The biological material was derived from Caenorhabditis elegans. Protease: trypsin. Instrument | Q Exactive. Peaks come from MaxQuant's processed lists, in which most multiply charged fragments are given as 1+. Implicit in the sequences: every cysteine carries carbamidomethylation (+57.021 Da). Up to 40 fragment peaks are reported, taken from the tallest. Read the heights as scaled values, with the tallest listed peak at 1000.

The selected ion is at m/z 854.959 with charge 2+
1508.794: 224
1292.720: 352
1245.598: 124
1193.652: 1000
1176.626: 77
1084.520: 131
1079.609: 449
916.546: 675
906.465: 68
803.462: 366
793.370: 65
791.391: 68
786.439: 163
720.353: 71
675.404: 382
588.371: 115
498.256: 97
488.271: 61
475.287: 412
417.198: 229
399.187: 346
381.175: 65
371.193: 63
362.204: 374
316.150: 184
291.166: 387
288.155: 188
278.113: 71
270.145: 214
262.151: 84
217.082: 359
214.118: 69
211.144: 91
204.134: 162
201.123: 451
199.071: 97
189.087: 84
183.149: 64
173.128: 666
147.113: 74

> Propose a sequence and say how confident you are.
- SLSEVNYLQSILASGK (99%)

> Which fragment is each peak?
1193.652 [y11], 916.546 [y9], 173.128 [a2], 201.123 [b2], 1079.609 [y10], 475.287 [y5], 291.166 [y3], 675.404 [y7], 362.204 [y4], 803.462 [y8], 217.082 [int. SE], 1292.720 [y12], 399.187 [b4-H2O], 417.198 [b4], 1508.794 [y14], 270.145 [b3-H2O], 288.155 [b3], 316.150 [int. SEV], 786.439 [y8-NH3], 204.134 [y2], 588.371 [y6], 199.071 [int. SE-H2O], 498.256 [b5-H2O], 189.087 [int. SE-CO], 1176.626 [y11-NH3], 147.113 [y1], 278.113 [int. NY], 214.118 [int. VN], 906.465 [b8], 793.370 [b7]

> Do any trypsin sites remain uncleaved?
No, none.

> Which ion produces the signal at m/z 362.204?
The peak at m/z 362.204 comes from y4, that is, the last 4 residues (ASGK), charge 1+.

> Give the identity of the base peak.
m/z: 1193.652 | Ion: y11 | Description: the last 11 residues (NYLQSILASGK), charge 1+

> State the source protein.
Probable U2 small nuclear ribonucleoprotein A' (mog-2, Q9BLB6), residues 216 to 231.